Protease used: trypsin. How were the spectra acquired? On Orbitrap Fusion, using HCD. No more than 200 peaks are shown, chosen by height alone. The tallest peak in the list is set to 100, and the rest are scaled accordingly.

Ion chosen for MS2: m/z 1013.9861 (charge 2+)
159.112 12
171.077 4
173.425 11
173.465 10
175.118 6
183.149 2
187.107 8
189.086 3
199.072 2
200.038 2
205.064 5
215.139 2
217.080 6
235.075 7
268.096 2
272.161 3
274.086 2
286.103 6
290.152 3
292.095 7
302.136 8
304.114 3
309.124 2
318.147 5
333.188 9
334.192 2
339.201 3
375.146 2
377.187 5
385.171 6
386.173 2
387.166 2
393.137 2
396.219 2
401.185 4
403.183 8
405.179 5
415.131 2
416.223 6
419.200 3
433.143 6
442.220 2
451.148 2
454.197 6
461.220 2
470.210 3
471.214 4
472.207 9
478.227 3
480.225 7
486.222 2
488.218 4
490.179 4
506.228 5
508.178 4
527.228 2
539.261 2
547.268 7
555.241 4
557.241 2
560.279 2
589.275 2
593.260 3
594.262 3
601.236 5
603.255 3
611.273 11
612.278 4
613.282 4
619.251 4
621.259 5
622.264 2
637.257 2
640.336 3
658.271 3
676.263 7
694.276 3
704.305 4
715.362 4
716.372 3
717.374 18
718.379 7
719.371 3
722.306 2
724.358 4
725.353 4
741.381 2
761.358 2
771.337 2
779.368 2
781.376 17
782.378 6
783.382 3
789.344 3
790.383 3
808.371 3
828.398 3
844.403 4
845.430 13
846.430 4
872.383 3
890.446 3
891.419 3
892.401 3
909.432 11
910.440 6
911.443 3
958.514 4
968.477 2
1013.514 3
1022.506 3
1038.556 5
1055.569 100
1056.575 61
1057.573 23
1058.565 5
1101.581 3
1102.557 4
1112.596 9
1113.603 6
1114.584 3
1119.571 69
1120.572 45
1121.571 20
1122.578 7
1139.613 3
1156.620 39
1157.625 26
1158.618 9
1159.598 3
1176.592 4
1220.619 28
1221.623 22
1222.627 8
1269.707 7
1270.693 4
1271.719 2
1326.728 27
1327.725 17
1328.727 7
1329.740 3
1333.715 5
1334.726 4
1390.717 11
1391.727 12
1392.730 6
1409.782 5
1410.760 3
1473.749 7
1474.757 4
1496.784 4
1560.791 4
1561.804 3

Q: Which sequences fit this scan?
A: SVDTSM[Oxidation]GLTPLQGLMM[Oxidation]GTR (confidence 0.95)

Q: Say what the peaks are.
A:
ion	m/z
y1	175.118
y3	333.188
y4	480.225
y5	611.273
y6	724.358
y7	781.376
y8	909.432
y9	1022.506
y10	1119.571
y10++	560.279
y11	1220.619
y12	1333.715
y13	1390.717
b2	187.107
b3	302.136
b4	403.183
b6	637.257
b7	694.276
y4-CH4SO	416.223
y5-CH4SO	547.268
y5-H2O	593.260
y7-CH4SO	717.374
y8-CH4SO	845.430
y8-H2O	891.419
y8-NH3	892.401
y9-CH4SO	958.514
y10-CH4SO	1055.569
y10-NH3	1102.557
y11-CH4SO	1156.620
y12-CH4SO	1269.707
y13-CH4SO	1326.728
y15-CH4SO	1560.791
b4-H2O	385.171
b5-H2O	472.207
b6-H2O	619.251
b7-H2O	676.263
b8-H2O	789.344
b9-CH4SO	844.403
a2	159.112
int. GLT	272.161
int. SM[Oxidation]G-H2O	274.086
int. DTS-H2O	286.103
int. SM[Oxidation]G	292.095
int. DTS	304.114
int. M[Oxidation]GL	318.147
int. SM[Oxidation]GL	405.179
int. M[Oxidation]GLT	419.200
int. DTSM[Oxidation]	451.148
y3 iso1	334.192
b4-H2O iso1	386.173
y5 iso1	612.278
y7-CH4SO iso1	718.379
y7 iso1	782.378
y7 iso2	783.382
y8-CH4SO iso1	846.430
y8 iso1	910.440
y8 iso2	911.443
y10-CH4SO iso1	1056.575
y10-CH4SO iso2	1057.573
y10 iso1	1120.572
y10 iso2	1121.571
y10 iso3	1122.578
y11-CH4SO iso1	1157.625
y11-CH4SO iso2	1158.618
y11 iso1	1221.623
y11 iso2	1222.627
y13-CH4SO iso1	1327.725
y13-CH4SO iso2	1328.727
y13-CH4SO iso3	1329.740
y12 iso1	1334.726
y13 iso1	1391.727
y13 iso2	1392.730
y15-CH4SO iso1	1561.804

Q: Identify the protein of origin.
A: Acetate kinase (ackA, Q8RED7), residues 223 to 241.

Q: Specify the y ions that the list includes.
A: y1, y3, y4, y5, y6, y7, y8, y9, y10, y11, y12 and y13.

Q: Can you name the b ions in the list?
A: b2, b3, b4, b6 and b7.

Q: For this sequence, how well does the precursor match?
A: Using the theoretical m/z of 1013.9839, one obtains an error of +2.1 ppm.